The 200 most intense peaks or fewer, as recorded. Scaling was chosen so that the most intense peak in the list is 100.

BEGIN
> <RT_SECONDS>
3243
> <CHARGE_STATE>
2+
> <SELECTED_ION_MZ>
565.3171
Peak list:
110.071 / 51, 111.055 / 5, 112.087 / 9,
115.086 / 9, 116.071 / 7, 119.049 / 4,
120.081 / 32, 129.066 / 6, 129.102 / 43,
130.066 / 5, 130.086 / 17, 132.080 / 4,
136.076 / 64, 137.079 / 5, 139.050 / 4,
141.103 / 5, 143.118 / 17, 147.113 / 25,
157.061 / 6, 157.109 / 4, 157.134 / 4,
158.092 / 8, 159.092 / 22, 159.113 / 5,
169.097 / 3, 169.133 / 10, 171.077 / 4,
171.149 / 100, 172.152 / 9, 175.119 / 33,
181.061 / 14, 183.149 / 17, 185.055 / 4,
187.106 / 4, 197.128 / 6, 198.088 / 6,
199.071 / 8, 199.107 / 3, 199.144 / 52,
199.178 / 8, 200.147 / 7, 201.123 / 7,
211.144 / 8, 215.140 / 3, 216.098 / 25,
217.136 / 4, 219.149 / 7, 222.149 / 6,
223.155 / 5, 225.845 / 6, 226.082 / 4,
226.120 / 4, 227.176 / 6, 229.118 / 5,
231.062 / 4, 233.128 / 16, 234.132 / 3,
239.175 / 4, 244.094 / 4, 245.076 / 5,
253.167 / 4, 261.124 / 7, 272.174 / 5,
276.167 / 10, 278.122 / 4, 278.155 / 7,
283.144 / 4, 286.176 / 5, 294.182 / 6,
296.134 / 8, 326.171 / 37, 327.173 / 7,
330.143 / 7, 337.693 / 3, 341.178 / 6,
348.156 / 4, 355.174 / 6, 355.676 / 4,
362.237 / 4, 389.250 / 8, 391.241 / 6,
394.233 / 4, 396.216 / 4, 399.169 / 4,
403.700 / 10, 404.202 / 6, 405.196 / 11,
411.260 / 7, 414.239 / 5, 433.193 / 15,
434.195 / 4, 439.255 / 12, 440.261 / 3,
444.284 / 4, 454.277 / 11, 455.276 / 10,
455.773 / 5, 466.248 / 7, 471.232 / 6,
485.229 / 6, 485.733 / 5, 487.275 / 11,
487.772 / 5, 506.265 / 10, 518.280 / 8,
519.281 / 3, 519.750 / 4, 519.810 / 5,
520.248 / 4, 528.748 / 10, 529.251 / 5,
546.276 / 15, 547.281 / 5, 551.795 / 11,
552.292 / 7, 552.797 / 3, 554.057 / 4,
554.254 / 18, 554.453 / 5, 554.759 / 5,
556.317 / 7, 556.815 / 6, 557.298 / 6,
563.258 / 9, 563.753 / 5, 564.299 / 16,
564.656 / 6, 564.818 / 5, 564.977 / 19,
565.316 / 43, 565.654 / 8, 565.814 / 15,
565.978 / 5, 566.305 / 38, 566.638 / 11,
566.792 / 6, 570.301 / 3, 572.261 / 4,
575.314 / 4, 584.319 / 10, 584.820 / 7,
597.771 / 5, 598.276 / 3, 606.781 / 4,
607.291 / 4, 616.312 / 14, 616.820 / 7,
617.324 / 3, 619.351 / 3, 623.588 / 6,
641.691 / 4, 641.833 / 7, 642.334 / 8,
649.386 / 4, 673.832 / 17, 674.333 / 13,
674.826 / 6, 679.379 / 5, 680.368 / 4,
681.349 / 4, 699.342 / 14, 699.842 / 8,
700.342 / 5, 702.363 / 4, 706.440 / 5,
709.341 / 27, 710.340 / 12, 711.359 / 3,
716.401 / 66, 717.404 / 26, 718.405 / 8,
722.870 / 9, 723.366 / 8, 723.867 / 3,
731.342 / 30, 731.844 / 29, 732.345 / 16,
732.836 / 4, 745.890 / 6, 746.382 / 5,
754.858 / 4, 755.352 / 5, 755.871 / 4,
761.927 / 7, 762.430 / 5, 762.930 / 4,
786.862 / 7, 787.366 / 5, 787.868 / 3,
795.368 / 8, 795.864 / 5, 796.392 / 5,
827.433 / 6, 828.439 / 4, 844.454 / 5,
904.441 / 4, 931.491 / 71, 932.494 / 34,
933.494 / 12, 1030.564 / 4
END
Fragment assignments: y1 = 147.11, y2 = 278.16, y3 = 391.24, y4 = 506.27, y5 = 619.35, y6 = 716.40, y7 = 844.45, y8 = 931.49, y8(2+) = 466.25, y9 = 1030.56, b2 = 199.14, b3 = 286.18, b4 = 414.24, y1-18 = 129.10, y1-17 = 130.09, y2-17 = 261.12, y7-17 = 827.43, a2 = 171.15, precursor-18(2+) = 556.32, precursor(2+) = 565.32, internal PID = 326.17, internal PIDL = 439.26, a2 13C = 172.15, b2 13C = 200.15, internal PID 13C = 327.17, internal PIDL 13C = 440.26, precursor-18(2+) 13C = 556.82, precursor(2+) 13C = 565.81, y6 13C = 717.40, y6 13C2 = 718.41, y7-17 13C = 828.44, y8 13C = 932.49, y8 13C2 = 933.49
Putative IDs:
1) VVSQPIDLMK (secure)
PTMs: none
Precursor mass error: -1.4 ppm
Backbone bonds with an ion: 9 of 9
From protein: Protein polybromo-1 (PBRM1, Q86U86)
Organism: Homo sapiens
Neutral mass: 1128.620 Da
Cleavage: one end was not made by the enzyme
Order not shown by the fragments: none

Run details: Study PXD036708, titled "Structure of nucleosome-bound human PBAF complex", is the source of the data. The sample is from Homo sapiens. Experimental condition: strain: Expi293F; material: purified recombinant PBAF complex bound to acetylated nucleosome; treatment: DSS cross-linking with ADP-BeF3. Digestion was done with trypsin. Which instrument and fragmentation? Q Exactive and HCD.